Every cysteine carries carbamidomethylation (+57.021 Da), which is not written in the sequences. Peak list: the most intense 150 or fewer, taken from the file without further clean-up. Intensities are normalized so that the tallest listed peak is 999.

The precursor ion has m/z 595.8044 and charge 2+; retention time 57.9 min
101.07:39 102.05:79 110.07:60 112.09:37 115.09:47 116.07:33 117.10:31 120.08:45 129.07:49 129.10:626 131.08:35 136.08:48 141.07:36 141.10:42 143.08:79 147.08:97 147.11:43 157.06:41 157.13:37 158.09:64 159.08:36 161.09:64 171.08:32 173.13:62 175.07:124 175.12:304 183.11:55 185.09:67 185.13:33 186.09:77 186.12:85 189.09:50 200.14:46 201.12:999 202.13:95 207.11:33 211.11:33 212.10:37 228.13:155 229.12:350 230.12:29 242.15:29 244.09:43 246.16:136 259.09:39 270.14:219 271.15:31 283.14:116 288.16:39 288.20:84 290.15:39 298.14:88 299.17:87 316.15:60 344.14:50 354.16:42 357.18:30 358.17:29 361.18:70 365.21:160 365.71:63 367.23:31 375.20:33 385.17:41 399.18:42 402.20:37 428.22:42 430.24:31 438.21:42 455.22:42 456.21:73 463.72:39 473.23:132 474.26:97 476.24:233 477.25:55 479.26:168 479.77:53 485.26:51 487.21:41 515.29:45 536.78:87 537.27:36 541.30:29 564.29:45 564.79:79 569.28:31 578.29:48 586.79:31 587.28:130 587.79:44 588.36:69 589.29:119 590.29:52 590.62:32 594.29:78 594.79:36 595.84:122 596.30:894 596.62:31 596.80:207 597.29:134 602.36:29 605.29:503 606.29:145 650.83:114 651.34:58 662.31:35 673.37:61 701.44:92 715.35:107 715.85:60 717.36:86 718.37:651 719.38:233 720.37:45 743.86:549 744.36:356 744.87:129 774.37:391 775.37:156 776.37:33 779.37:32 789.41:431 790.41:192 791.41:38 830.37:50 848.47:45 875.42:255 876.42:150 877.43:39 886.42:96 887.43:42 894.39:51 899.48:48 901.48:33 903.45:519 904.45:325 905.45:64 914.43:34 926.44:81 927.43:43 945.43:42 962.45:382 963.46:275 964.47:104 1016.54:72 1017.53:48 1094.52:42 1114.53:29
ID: SSLNALETEAR (prob. 99%)
Chemical formula: C48H83N15O20
Monoisotopic mass: 1189.5939 Da
Matched intensity: 32%
Bonds covered: 9 of 10
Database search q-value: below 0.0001
Observed mass: 1189.594 Da
Annotated peaks:
718.37 → y6
903.45 → y8
605.29 → y5
789.41 → y7
904.45 → y8 iso1
175.12 → y1
476.24 → y4
719.38 → y6 iso1
270.14 → b3-H2O
790.41 → y7 iso1
606.29 → y5 iso1
246.16 → y2
473.23 → b5
587.28 → prec-NH3²⁺
175.07 → b2
147.08 → a2
886.42 → y8-NH3
299.17 → LNA internal
102.05 → Imm-E
456.21 → b5-NH3
1016.54 → y9
905.45 → y8 iso2
158.09 → y1-NH3
477.25 → y4 iso1
1017.53 → y9 iso1
587.79 → prec-NH3²⁺ iso1
887.43 → y8-NH3 iso1
455.22 → b5-H2O
385.17 → b4-NH3
157.06 → b2-H2O
288.16 → b3
791.41 → y7 iso2
112.09 → Imm-R-NH3
402.20 → b4
375.20 → y3
271.15 → b3-H2O iso1
358.17 → y3-NH3
Likely co-fragmented peptide: DLSTGQDLADR (2+, m/z 595.79): b2 229.12, y2 290.15, b3 316.15, y3 361.18, y4 474.26, y5 589.29, y6 717.36, y7 774.37, y8 875.42, y9 962.45

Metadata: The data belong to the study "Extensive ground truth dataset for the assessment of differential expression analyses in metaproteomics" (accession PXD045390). The proteins were cleaved with trypsin. Instrument = Orbitrap Exploris 480; fragmentation = HCD.